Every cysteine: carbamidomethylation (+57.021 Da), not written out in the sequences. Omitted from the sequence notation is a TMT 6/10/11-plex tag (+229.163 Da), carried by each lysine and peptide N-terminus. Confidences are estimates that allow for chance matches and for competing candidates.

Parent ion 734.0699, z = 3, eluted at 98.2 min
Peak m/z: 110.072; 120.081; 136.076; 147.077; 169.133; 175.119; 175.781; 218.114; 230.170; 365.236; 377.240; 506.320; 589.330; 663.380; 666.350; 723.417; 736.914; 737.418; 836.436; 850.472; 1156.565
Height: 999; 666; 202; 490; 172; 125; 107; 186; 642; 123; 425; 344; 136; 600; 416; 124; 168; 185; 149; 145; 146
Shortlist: {"FLFTDKDFINSPVAQ": 0.90}
Modifications: only the fixed ones
Calculated mass: 2199.1982 Da
Explained intensity: 54%
Cleavages seen: 6 of 14
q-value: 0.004
Organism: Danio rerio
Neutral mass: 2199.188 Da
Residues the ladder does not order: L2-D7, I9-N10, S11-V13
Ion assignments: 120.081 -> F immonium, 230.170 -> whole tag, 663.380 -> b7^2+, 147.077 -> y1, 377.240 -> b1, 218.114 -> y2, 737.418 -> b8^2+ isotope, 736.914 -> b8^2+, 850.472 -> b10^2+

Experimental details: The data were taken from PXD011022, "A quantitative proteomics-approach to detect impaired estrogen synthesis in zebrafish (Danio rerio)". The sample comes from Danio rerio. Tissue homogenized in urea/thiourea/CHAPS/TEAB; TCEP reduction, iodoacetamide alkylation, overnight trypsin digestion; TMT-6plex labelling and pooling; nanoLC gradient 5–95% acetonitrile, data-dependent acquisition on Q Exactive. Sample conditions: material: liver; time: 21 days exposure. Digestion of the proteins employed trypsin. Note that the instrument was Q Exactive.